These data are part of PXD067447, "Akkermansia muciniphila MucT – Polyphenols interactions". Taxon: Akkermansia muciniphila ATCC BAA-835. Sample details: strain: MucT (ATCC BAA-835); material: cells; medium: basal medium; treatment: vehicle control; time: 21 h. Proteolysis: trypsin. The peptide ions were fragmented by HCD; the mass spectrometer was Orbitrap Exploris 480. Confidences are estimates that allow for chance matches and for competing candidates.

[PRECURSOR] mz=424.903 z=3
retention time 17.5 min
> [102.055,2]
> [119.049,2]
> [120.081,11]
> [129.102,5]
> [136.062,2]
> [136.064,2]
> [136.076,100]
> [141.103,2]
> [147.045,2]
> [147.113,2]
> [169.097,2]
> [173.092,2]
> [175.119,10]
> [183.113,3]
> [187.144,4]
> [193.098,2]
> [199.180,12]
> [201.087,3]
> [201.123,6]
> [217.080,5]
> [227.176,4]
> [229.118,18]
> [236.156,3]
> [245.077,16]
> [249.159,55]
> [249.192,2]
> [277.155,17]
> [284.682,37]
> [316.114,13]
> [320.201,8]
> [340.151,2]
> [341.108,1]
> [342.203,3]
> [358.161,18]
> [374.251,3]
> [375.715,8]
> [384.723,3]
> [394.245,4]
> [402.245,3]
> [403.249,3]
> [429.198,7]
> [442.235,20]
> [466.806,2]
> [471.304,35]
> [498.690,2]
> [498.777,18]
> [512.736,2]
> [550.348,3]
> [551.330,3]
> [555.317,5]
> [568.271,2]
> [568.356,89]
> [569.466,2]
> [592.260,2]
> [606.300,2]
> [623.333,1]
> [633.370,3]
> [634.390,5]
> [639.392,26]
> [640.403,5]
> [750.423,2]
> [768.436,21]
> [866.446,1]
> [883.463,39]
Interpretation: YLIDEAPPAKR, 99%
Modified residues: none
Matched intensity: 89%
Fragment matches:
* 175.12 = y1
* 374.25 = y3
* 471.30 = y4
* 236.16 = y4 2+
* 568.36 = y5
* 284.68 = y5 2+
* 639.39 = y6
* 320.20 = y6 2+
* 768.44 = y7
* 384.72 = y7 2+
* 883.46 = y8
* 442.24 = y8 2+
* 498.78 = y9 2+
* 555.32 = y10 2+
* 277.16 = b2
* 551.33 = y5-NH3
* 750.42 = y7-H2O
* 375.72 = y7-H2O 2+
* 249.16 = a2
* 141.10 = int. AP-CO
* 169.10 = int. AP
* 173.09 = int. EA-CO
* 199.18 = int. LI-CO
* 201.09 = int. EA
* 201.12 = int. ID-CO
* 217.08 = int. DE-CO
* 227.18 = int. LI
* 229.12 = int. ID
* 245.08 = int. DE
* 316.11 = int. DEA
* 340.15 = int. IDE-H2O
* 342.20 = int. LID
* 358.16 = int. IDE
* 394.25 = int. PPAK
* 429.20 = int. IDEA
* 102.06 = imm E
* 136.08 = imm Y